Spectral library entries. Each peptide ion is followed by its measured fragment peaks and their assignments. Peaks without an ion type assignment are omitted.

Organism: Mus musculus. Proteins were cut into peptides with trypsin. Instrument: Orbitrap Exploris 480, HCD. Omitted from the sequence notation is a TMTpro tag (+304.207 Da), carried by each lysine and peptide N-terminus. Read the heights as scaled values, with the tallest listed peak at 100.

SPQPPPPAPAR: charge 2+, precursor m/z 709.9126
175.120 37 y1
305.216 20 cleaved tag
326.184 19 y3-NH3
363.205 12 int. PPPA
364.254 18 a1
392.249 90 b1
414.249 9 y4
589.367 22 a3
591.329 21 y6-NH3
608.355 24 y6
617.362 57 b3
688.382 12 y7-NH3
705.409 39 y7
785.434 28 y8-NH3
802.461 88 y8
930.520 12 y9
1027.574 100 y10
Confidence: 99%

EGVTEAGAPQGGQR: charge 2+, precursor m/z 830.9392
175.120 63 y1
434.260 57 b1
491.283 20 b2
590.350 53 b3
625.309 40 y6-NH3
642.336 43 y6
713.371 14 y7
770.396 24 y8
820.443 30 b5
841.433 73 y9
891.481 23 b6
948.503 33 b7
970.474 26 y10
991.551 24 a8
1019.541 42 b8
1071.525 45 y11
1227.615 100 y13
Confidence: 99%

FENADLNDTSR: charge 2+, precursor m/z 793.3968
120.081 2 immonium F
158.093 8 y1-NH3
175.120 27 y1
189.088 3 int. TS
229.120 2 int. DL
245.126 7 y2-NH3
262.153 9 y2
305.216 9 cleaved tag
345.190 6 y3-H2O
346.173 3 y3-NH3
363.201 82 y3
424.290 7 a1
430.159 2 int. ENAD
452.285 16 b1
461.202 5 y4-NH3
478.228 11 y4
553.335 3 a2
575.244 8 y5-NH3
581.328 15 b2
592.274 8 y5
667.377 3 a3
687.348 3 y6-H2O
688.327 3 y6-NH3
695.373 10 b3
705.356 100 y6
738.413 4 a4
766.409 9 b4
784.390 4 parent-H2O++
784.885 9 parent-NH3++
802.373 3 y7-H2O
803.356 4 y7-NH3
820.383 7 y7
864.412 5 b5-NH3
881.437 36 b5
891.419 8 y8
988.438 5 y9-NH3
994.524 9 b6
1005.464 19 y9
1108.562 5 b7
1134.504 13 y10
1223.592 10 b8
Confidence: 99%